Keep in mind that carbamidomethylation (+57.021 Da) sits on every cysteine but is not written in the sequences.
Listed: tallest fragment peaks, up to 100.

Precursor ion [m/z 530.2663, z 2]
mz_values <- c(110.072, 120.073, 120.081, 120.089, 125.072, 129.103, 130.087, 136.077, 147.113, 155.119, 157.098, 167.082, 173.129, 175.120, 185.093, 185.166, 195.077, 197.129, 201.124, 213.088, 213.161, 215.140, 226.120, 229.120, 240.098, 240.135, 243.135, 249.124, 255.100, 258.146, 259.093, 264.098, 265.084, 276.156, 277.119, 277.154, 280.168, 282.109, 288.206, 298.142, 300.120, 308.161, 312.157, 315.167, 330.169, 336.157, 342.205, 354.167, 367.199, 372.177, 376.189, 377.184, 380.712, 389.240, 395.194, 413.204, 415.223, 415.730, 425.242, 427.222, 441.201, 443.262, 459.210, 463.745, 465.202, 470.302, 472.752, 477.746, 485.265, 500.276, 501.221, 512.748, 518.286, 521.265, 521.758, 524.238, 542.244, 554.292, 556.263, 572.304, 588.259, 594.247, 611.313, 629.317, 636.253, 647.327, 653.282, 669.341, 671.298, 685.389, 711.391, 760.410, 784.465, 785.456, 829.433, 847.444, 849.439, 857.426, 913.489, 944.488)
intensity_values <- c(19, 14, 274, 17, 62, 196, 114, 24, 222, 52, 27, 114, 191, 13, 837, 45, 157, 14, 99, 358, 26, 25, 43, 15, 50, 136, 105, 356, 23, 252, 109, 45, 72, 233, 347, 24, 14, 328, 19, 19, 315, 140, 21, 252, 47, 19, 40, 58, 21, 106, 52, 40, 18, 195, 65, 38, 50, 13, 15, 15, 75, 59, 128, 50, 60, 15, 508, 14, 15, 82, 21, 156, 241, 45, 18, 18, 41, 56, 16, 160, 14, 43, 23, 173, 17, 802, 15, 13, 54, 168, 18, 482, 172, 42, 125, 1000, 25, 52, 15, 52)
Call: DPSLEEIQ[+0.9840]K
Confidence in the match: very high
Alternative assignments: -
Elemental formula: C45H74N10O19
Mass error: +4.6 ppm
Intensity explained: 69%
Protein match: Stathmin-4 (STMN4, Q9H169)
Location: 88-96
Precursor neutral mass: 1058.518 Da
Order not shown by the fragments: none
Fragment matches: y1-H2O 129.103 | y1-NH3 130.087 | y1 147.113 | internal SL-CO 173.129 | a2 185.093 | b2-H2O 195.077 | internal SL 201.124 | b2 213.088 | internal LE-CO 215.140 | internal LE 243.135 | y2-H2O 258.146 | internal EE 259.093 | y2 276.156 | b3-H2O 282.109 | b3 300.120 | internal SLE-H2O 312.157 | internal SLE 330.169 | internal LEE-H2O 354.167 | internal LEE 372.177 | y6^2+ 380.712 | y3 389.240 | b4-H2O 395.194 | b4 413.204 | y7-H2O^2+ 415.223 | internal PSLE 427.222 | internal SLEE 459.210 | y8-H2O^2+ 463.745 | y8^2+ 472.752 | internal LEEI 485.265 | y4-H2O 500.276 | internal EEIQ[+0.9840] 501.221 | y4 518.286 | parent-H2O^2+ 521.265 | parent-NH3^2+ 521.758 | b5-H2O 524.238 | b5 542.244 | internal PSLEE 556.263 | y5-H2O 629.317 | y5 647.327 | b6-H2O 653.282 | b6 671.298 | y6 760.410 | y7-H2O 829.433 | y7 847.444 | y8 944.488

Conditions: Species: Homo sapiens. Digestion of the proteins employed trypsin. Fragmentation method: HCD.